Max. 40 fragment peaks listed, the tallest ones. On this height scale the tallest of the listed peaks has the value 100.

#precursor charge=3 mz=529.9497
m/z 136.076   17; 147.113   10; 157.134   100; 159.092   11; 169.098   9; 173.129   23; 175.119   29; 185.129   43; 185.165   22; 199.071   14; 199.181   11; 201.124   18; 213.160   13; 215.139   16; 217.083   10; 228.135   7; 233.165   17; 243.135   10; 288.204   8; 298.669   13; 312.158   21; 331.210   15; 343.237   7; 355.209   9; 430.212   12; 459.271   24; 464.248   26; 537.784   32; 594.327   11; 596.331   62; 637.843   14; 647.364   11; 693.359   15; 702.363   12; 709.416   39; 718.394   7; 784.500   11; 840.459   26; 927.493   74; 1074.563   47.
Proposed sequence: ALESLFSMVHQGIR (0.99)
Calculated mass: 1586.8239 Da | Error: +2.1 ppm | Share of listed intensity explained: 66% | Cleavages seen: 9 of 13 | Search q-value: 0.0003 | Neutral mass: 1586.827 Da | Order taken from the database: A1-L2, V9-G12
Annotation:
157.134: a2
173.129: int(SL-CO)
175.119: y1
185.129: b2
199.071: int(ES-H2O)
201.124: int(SL)
215.139: int(LE-CO)
217.083: int(ES)
243.135: int(LE)
288.204: y2
355.209: y6^2+
464.248: y8^2+
537.784: y9^2+
594.327: y10^2+
637.843: y11^2+
693.359: y12-H2O^2+
702.363: y12^2+
709.416: y6
840.459: y7
927.493: y8
1074.563: y9

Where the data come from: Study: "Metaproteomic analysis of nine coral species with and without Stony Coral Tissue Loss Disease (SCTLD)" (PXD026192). Sample details: organism: Dichocoenia stokesii; material: coral nubbin (tissue with skeleton). The proteins underwent trypsin digestion. Spectra from Orbitrap Fusion Lumos.